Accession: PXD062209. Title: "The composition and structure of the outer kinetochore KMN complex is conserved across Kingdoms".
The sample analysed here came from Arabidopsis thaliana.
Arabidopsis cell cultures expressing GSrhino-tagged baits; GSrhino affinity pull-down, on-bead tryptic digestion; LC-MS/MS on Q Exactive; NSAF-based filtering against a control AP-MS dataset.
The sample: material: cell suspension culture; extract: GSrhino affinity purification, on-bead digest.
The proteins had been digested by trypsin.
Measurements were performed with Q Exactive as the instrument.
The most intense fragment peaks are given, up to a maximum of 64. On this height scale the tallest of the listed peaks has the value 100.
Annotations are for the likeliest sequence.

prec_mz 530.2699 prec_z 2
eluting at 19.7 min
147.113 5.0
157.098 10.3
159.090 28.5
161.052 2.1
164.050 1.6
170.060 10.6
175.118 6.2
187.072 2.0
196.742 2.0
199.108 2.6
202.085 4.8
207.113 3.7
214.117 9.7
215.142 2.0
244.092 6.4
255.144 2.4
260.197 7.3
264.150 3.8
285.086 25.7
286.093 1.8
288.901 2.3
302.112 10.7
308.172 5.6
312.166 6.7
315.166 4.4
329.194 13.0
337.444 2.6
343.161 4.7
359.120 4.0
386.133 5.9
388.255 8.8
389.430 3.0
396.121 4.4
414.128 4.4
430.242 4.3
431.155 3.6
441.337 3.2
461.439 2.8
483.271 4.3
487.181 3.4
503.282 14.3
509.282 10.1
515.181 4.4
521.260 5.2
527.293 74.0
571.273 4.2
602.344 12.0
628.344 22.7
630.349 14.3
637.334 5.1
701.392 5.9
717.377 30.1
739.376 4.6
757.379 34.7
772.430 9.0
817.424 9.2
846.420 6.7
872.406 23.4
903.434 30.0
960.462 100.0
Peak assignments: y1 at 147.113; y2 at 260.197; y3 at 388.255; y4 at 503.282; y5 at 602.344; y6 at 717.377; y7 at 846.420; y8 at 903.434; y9 at 960.462; b2 at 157.098; b3 at 214.117; b4 at 343.161; a4 at 315.166; precursor-H2O++ at 521.260; internal-GGE at 244.092; internal-GGED at 359.120
Leading candidate: VGGEDVDQLK
Certainty: 0.99
Modifications: none; Calculated monoisotopic mass: 1058.5244 Da; Precursor mass error: +0.8 ppm; Intensity explained: 39%; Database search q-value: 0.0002; Neutral mass: 1058.525 Da; Order not shown by the fragments: none
Further peaks fit a co-eluting peptide: WDETPTPGR, charge 2, m/z 529.75; its peaks: y1 at 175.118; b2 at 302.112; y3 at 329.194; y4 at 430.242; b3 at 431.155; y5 at 527.293; y6 at 628.344; y7 at 757.379; y8 at 872.406